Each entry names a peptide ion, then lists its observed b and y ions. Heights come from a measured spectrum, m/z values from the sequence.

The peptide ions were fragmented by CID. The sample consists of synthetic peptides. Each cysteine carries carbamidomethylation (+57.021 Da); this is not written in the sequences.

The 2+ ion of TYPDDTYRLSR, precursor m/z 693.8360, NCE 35
<peak mz="262.151" i="30"/> <y2+>
<peak mz="265.118" i="30"/> <b2+>
<peak mz="347.703" i="10"/> <y5++>
<peak mz="375.235" i="50"/> <y3+>
<peak mz="398.227" i="630"/> <y6++>
<peak mz="455.741" i="920"/> <y7++>
<peak mz="513.254" i="20"/> <y8++>
<peak mz="531.336" i="90"/> <y4+>
<peak mz="561.781" i="1000"/> <y9++>
<peak mz="563.264" i="20"/> <b9++>
<peak mz="592.225" i="30"/> <b5+>
<peak mz="643.312" i="40"/> <y10++>
<peak mz="795.447" i="170"/> <y6+>
<peak mz="910.474" i="40"/> <y7+>
<peak mz="1012.437" i="30"/> <b8+>
<peak mz="1025.501" i="20"/> <y8+>
<peak mz="1122.554" i="70"/> <y9+>
<peak mz="1125.521" i="10"/> <b9+>
<peak mz="1212.553" i="80"/> <b10+>

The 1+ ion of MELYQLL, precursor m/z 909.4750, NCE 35
<peak mz="373.245" i="20"/> <y3+>
<peak mz="374.174" i="60"/> <b3+>
<peak mz="536.308" i="50"/> <y4+>
<peak mz="537.238" i="60"/> <b4+>
<peak mz="649.392" i="120"/> <y5+>
<peak mz="665.296" i="280"/> <b5+>
<peak mz="778.380" i="1000"/> <b6+>

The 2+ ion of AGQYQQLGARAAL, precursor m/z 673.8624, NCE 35
<peak mz="257.124" i="30"/> <b3+>
<peak mz="274.176" i="10"/> <y3+>
<peak mz="420.188" i="50"/> <b4+>
<peak mz="430.277" i="120"/> <y4+>
<peak mz="501.314" i="80"/> <y5+>
<peak mz="537.278" i="120"/> <b10++>
<peak mz="545.804" i="10"/> <y10++>
<peak mz="548.246" i="40"/> <b5+>
<peak mz="558.336" i="340"/> <y6+>
<peak mz="572.797" i="410"/> <b11++>
<peak mz="608.315" i="1000"/> <b12++>
<peak mz="609.833" i="60"/> <y11++>
<peak mz="638.344" i="20"/> <y12++>
<peak mz="789.389" i="110"/> <b7+>
<peak mz="799.478" i="100"/> <y8+>
<peak mz="846.410" i="40"/> <b8+>
<peak mz="917.448" i="70"/> <b9+>
<peak mz="927.537" i="200"/> <y9+>
<peak mz="1073.549" i="80"/> <b10+>
<peak mz="1090.600" i="60"/> <y10+>
<peak mz="1144.586" i="20"/> <b11+>

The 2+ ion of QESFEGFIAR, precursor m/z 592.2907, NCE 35
<peak mz="175.119" i="50"/> <y1+>
<peak mz="246.156" i="250"/> <y2+>
<peak mz="258.108" i="80"/> <b2+>
<peak mz="345.140" i="20"/> <b3+>
<peak mz="359.240" i="700"/> <y3+>
<peak mz="420.224" i="30"/> <y7++>
<peak mz="463.740" i="100"/> <y8++>
<peak mz="492.209" i="20"/> <b4+>
<peak mz="506.309" i="130"/> <y4+>
<peak mz="528.261" i="10"/> <y9++>
<peak mz="563.330" i="1000"/> <y5+>
<peak mz="621.251" i="50"/> <b5+>
<peak mz="692.373" i="510"/> <y6+>
<peak mz="825.341" i="130"/> <b7+>
<peak mz="839.441" i="110"/> <y7+>
<peak mz="926.473" i="280"/> <y8+>
<peak mz="938.425" i="40"/> <b8+>
<peak mz="1009.463" i="20"/> <b9+>
<peak mz="1055.516" i="10"/> <y9+>

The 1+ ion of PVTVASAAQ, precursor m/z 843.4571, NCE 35
<peak mz="298.176" i="30"/> <b3+>
<peak mz="397.245" i="80"/> <b4+>
<peak mz="447.220" i="20"/> <y5+>
<peak mz="468.282" i="250"/> <b5+>
<peak mz="546.288" i="30"/> <y6+>
<peak mz="555.314" i="150"/> <b6+>
<peak mz="626.351" i="440"/> <b7+>
<peak mz="647.336" i="40"/> <y7+>
<peak mz="697.388" i="1000"/> <b8+>

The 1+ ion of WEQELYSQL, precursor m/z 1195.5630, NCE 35
<peak mz="444.188" i="110"/> <b3+>
<peak mz="510.256" i="60"/> <y4+>
<peak mz="573.230" i="60"/> <b4+>
<peak mz="623.340" i="110"/> <y5+>
<peak mz="686.314" i="380"/> <b5+>
<peak mz="752.383" i="70"/> <y6+>
<peak mz="849.378" i="780"/> <b6+>
<peak mz="880.441" i="160"/> <y7+>
<peak mz="936.410" i="360"/> <b7+>
<peak mz="1064.468" i="1000"/> <b8+>

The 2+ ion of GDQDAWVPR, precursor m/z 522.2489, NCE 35
<peak mz="173.056" i="20"/> <b2+>
<peak mz="175.119" i="80"/> <y1+>
<peak mz="272.172" i="1000"/> <y2+>
<peak mz="301.114" i="40"/> <b3+>
<peak mz="371.240" i="820"/> <y3+>
<peak mz="372.195" i="140"/> <y6++>
<peak mz="416.141" i="110"/> <b4+>
<peak mz="436.225" i="240"/> <y7++>
<peak mz="487.178" i="360"/> <b5+>
<peak mz="493.738" i="240"/> <y8++>
<peak mz="557.319" i="530"/> <y4+>
<peak mz="628.357" i="160"/> <y5+>
<peak mz="673.258" i="590"/> <b6+>
<peak mz="743.383" i="190"/> <y6+>
<peak mz="772.326" i="870"/> <b7+>
<peak mz="869.379" i="50"/> <b8+>
<peak mz="871.442" i="20"/> <y7+>

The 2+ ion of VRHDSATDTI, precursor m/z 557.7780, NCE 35
<peak mz="233.150" i="80"/> <y2+>
<peak mz="256.177" i="30"/> <b2+>
<peak mz="333.670" i="20"/> <b6++>
<peak mz="348.177" i="10"/> <y3+>
<peak mz="384.193" i="40"/> <b7++>
<peak mz="393.236" i="30"/> <b3+>
<peak mz="430.193" i="20"/> <y8++>
<peak mz="441.707" i="640"/> <b8++>
<peak mz="449.224" i="40"/> <y4+>
<peak mz="492.231" i="1000"/> <b9++>
<peak mz="508.263" i="110"/> <b4+>
<peak mz="520.261" i="70"/> <y5+>
<peak mz="595.295" i="50"/> <b5+>
<peak mz="607.293" i="30"/> <y6+>
<peak mz="666.332" i="180"/> <b6+>
<peak mz="767.379" i="110"/> <b7+>
<peak mz="859.379" i="50"/> <y8+>
<peak mz="882.406" i="270"/> <b8+>
<peak mz="983.454" i="50"/> <b9+>

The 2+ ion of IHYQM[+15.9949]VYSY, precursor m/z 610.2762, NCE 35
<peak mz="182.081" i="104"/> <y1+>
<peak mz="251.150" i="146"/> <b2+>
<peak mz="269.113" i="573"/> <y2+>
<peak mz="394.692" i="31"/> <b6++>
<peak mz="414.214" i="52"/> <b3+>
<peak mz="432.177" i="260"/> <y3+>
<peak mz="476.223" i="167"/> <b7++>
<peak mz="519.739" i="646"/> <b8++>
<peak mz="531.245" i="62"/> <y4+>
<peak mz="542.272" i="42"/> <b4+>
<peak mz="678.280" i="31"/> <y5+>
<peak mz="689.308" i="104"/> <b5+>
<peak mz="788.376" i="479"/> <b6+>
<peak mz="806.339" i="10"/> <y6+>
<peak mz="951.439" i="1000"/> <b7+>
<peak mz="969.402" i="31"/> <y7+>
<peak mz="1038.471" i="323"/> <b8+>

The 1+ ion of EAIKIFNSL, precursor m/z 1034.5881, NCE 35
<peak mz="314.171" i="62"/> <b3+>
<peak mz="442.266" i="302"/> <b4+>
<peak mz="480.245" i="21"/> <y4+>
<peak mz="555.350" i="1000"/> <b5+>
<peak mz="593.329" i="83"/> <y5+>
<peak mz="702.419" i="812"/> <b6+>
<peak mz="721.424" i="844"/> <y6+>
<peak mz="816.461" i="656"/> <b7+>
<peak mz="834.508" i="510"/> <y7+>
<peak mz="903.493" i="719"/> <b8+>
<peak mz="905.545" i="125"/> <y8+>

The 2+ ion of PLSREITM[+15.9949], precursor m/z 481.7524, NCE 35
<peak mz="166.053" i="290"/> <y1+>
<peak mz="211.144" i="180"/> <b2+>
<peak mz="267.101" i="400"/> <y2+>
<peak mz="292.164" i="10"/> <b5++>
<peak mz="298.176" i="30"/> <b3+>
<peak mz="348.706" i="40"/> <b6++>
<peak mz="376.684" i="20"/> <y6++>
<peak mz="380.185" i="30"/> <y3+>
<peak mz="399.229" i="230"/> <b7++>
<peak mz="433.226" i="30"/> <y7++>
<peak mz="454.277" i="80"/> <b4+>
<peak mz="583.320" i="70"/> <b5+>
<peak mz="665.329" i="50"/> <y5+>
<peak mz="696.404" i="590"/> <b6+>
<peak mz="752.361" i="1000"/> <y6+>
<peak mz="797.452" i="520"/> <b7+>
<peak mz="865.445" i="190"/> <y7+>

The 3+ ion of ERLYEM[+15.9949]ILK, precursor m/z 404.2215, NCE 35
<peak mz="147.113" i="958"/> <y1+>
<peak mz="187.144" i="125"/> <y3++>
<peak mz="260.197" i="875"/> <y2+>
<peak mz="281.653" i="83"/> <b4++>
<peak mz="286.151" i="83"/> <b2+>
<peak mz="325.183" i="250"/> <y5++>
<peak mz="346.174" i="208"/> <b5++>
<peak mz="373.281" i="958"/> <y3+>
<peak mz="419.692" i="125"/> <b6++>
<peak mz="463.257" i="83"/> <y7++>
<peak mz="476.234" i="333"/> <b7++>
<peak mz="520.316" i="1000"/> <y4+>
<peak mz="532.776" i="500"/> <b8++>
<peak mz="541.307" i="250"/> <y8++>
<peak mz="562.298" i="125"/> <b4+>
<peak mz="649.359" i="375"/> <y5+>
<peak mz="691.341" i="42"/> <b5+>
<peak mz="951.460" i="42"/> <b7+>

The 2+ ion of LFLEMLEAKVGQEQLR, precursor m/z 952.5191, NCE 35
<peak mz="374.244" i="71"/> <b3+>
<peak mz="416.262" i="71"/> <y3+>
<peak mz="503.286" i="71"/> <b4+>
<peak mz="545.304" i="83"/> <y4+>
<peak mz="616.341" i="71"/> <b11++>
<peak mz="634.327" i="107"/> <b5+>
<peak mz="635.859" i="36"/> <y11++>
<peak mz="673.363" i="119"/> <y5+>
<peak mz="701.380" i="131"/> <y12++>
<peak mz="730.384" i="1000"/> <y6+>
<peak mz="747.411" i="83"/> <b6+>
<peak mz="765.901" i="119"/> <y13++>
<peak mz="808.921" i="24"/> <b14++>
<peak mz="822.443" i="238"/> <y14++>
<peak mz="829.453" i="833"/> <y7+>
<peak mz="865.463" i="12"/> <b15++>
<peak mz="876.454" i="131"/> <b7+>
<peak mz="895.977" i="60"/> <y15++>
<peak mz="957.548" i="381"/> <y8+>
<peak mz="1028.585" i="714"/> <y9+>
<peak mz="1075.586" i="60"/> <b9+>
<peak mz="1157.627" i="631"/> <y10+>
<peak mz="1174.654" i="476"/> <b10+>
<peak mz="1231.676" i="60"/> <b11+>
<peak mz="1270.711" i="345"/> <y11+>
<peak mz="1359.734" i="36"/> <b12+>
<peak mz="1401.752" i="155"/> <y12+>
<peak mz="1488.777" i="48"/> <b13+>
<peak mz="1530.794" i="48"/> <y13+>
<peak mz="1616.835" i="24"/> <b14+>
<peak mz="1643.879" i="24"/> <y14+>
<peak mz="1729.919" i="48"/> <b15+>

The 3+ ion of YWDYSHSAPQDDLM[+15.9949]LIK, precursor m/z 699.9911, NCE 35
<peak mz="260.197" i="10"/> <y2+>
<peak mz="350.150" i="100"/> <b2+>
<peak mz="465.177" i="30"/> <b3+>
<peak mz="505.704" i="30"/> <b8++>
<peak mz="544.786" i="270"/> <y9++>
<peak mz="554.230" i="10"/> <b9++>
<peak mz="580.305" i="10"/> <y10++>
<peak mz="618.259" i="30"/> <b10++>
<peak mz="633.400" i="30"/> <y5+>
<peak mz="675.773" i="20"/> <b11++>
<peak mz="692.350" i="20"/> <y12++>
<peak mz="733.286" i="20"/> <b12++>
<peak mz="735.867" i="40"/> <y13++>
<peak mz="748.427" i="30"/> <y6+>
<peak mz="817.398" i="120"/> <y14++>
<peak mz="863.454" i="80"/> <y7+>
<peak mz="874.912" i="1000"/> <y15++>
<peak mz="919.888" i="30"/> <b15++>
<peak mz="967.951" i="120"/> <y16++>
<peak mz="976.430" i="50"/> <b16++>
<peak mz="991.513" i="20"/> <y8+>
<peak mz="1010.400" i="160"/> <b8+>
<peak mz="1088.566" i="70"/> <y9+>